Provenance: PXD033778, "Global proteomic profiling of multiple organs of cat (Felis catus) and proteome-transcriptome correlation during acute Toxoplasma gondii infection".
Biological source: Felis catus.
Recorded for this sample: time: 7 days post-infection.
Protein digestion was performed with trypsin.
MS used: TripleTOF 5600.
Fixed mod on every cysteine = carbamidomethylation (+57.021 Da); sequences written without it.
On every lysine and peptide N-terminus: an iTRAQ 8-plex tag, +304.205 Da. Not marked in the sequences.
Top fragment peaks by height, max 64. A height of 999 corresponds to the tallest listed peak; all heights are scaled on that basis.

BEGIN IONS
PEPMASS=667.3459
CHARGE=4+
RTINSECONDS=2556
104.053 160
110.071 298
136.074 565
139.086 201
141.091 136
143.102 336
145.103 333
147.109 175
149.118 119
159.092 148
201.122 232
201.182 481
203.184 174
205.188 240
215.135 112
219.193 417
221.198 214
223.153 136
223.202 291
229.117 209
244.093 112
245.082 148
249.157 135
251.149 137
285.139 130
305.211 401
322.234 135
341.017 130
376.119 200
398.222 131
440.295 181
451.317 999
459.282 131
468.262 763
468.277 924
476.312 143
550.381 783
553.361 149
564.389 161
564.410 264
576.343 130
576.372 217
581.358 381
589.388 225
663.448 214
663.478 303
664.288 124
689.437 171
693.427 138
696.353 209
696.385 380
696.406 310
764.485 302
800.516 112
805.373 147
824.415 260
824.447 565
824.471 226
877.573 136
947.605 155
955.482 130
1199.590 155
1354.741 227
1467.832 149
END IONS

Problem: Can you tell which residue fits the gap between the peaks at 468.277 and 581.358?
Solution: The spacing comes out at 113.081. That corresponds to leucine or isoleucine (L/I), residue mass 113.084.

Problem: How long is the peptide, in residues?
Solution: Its length is 16 residues.

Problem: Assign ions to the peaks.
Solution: 104.053 is M immonium | 110.071 is H immonium | 136.074 is Y immonium | 305.211 is tag ion | 376.119 is internal MED | 398.222 is internal FHI | 451.317 is y1 | 468.277 is b1 | 550.381 is y2 | 553.361 is a2 | 581.358 is b2 | 663.478 is y3 | 696.385 is b3 | 800.516 is y4 | 824.447 is b4 | 947.605 is y5 | 955.482 is b5 | 1354.741 is y8 | 1467.832 is y9

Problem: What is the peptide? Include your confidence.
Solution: YLDQMEDLYEDFHIVK
Estimated confidence: high, 99%
Next best: none

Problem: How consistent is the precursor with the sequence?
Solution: Referenced to the computed m/z of 667.3463, the error is -0.5 ppm.

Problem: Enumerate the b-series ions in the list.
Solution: b1, b2, b3, b4 and b5.